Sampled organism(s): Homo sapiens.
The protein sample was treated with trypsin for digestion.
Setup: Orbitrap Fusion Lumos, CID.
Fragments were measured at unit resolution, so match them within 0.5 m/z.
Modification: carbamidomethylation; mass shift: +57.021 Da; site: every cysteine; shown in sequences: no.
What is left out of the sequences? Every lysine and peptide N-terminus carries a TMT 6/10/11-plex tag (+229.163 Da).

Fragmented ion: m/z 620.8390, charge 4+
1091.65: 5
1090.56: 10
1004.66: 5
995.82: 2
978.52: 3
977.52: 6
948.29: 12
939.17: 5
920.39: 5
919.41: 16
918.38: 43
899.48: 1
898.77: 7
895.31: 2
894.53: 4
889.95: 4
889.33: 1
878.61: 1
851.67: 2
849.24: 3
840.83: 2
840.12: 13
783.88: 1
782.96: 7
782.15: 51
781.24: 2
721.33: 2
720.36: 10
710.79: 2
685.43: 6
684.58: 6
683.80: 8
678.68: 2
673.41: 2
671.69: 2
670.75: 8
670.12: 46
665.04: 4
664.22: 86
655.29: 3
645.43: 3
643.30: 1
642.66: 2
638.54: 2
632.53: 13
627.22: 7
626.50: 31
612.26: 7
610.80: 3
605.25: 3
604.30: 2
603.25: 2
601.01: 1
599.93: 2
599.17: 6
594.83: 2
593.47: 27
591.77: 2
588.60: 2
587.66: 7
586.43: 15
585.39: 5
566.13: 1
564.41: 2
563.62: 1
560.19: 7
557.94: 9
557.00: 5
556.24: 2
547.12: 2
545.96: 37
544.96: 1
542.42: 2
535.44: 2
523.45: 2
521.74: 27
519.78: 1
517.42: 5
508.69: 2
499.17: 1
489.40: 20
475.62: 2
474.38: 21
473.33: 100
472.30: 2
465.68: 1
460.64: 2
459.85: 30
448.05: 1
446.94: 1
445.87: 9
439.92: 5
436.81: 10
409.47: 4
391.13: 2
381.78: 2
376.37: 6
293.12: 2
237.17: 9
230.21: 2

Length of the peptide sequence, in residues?
Residue count: 18.

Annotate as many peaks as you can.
{"376.37": "y1 +K", "473.33": "y2 +P", "237.17": "y2++", "586.43": "y3 +L", "685.43": "y4 +V", "521.74": "y7++ +EEV", "782.15": "y12++", "605.25": "b3 +DME", "720.36": "b4 +D", "918.38": "b6 +PT", "459.85": "b6++", "557.94": "b8++ +PV", "948.29": "b15++", "1004.66": "b16++ +L", "626.50": "y9-H2O++", "840.12": "b13-H2O++", "474.38": "y2 iso1", "721.33": "b4 iso1", "919.41": "b6 iso1"}

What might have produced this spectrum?
DMEDPTPVPNIEEVVLPK (prob. 99%)

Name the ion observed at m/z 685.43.
m/z 685.43 is due to y4, that is, the last 4 residues (VLPK), charge 1+.

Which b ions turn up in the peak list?
b3, b4, b6, b8, b15 and b16.